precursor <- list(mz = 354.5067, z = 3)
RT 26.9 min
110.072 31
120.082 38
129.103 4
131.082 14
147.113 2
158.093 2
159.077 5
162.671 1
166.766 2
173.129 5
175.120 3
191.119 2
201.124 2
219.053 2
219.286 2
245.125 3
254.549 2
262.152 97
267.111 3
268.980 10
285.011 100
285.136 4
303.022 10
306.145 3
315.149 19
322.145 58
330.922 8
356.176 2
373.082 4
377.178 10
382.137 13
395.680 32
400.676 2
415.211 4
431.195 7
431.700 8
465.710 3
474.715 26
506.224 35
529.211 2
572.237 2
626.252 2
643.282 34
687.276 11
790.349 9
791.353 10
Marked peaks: y1+ at 175.12 | y2+ at 262.15 | y3+ at 377.18 | y4+ at 506.22 | y5+ at 643.28 | y5++ at 322.15 | y6+ at 790.35 | y6++ at 395.68 | y7++ at 431.20 | y8++ at 474.72 | b2+ at 201.12 | y1-NH3+ at 158.09 | y2-NH3+ at 245.13 | y5-NH3+ at 626.25 | y8-H2O++ at 465.71 | a2+ at 173.13 | internal SA-CO at 131.08 | internal SA at 159.08 | internal HE at 267.11 | internal FH at 285.14 | internal SAF at 306.15 | internal AFH at 356.18 | internal HED at 382.14 | Imm-H at 110.07 | Imm-F at 120.08
Peptide matches: {"ISAFHEDSR": "confident, 99%"}
Mods: none
Chemical formula: C45H68N14O16
Precursor error: +4.2 ppm
Explained intensity: 68%
Bond coverage: 8 of 8
Neutral mass: 1060.498 Da
Order not shown by the fragments: none

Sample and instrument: The sample was prepared from Homo sapiens. Fragmentation technique: HCD.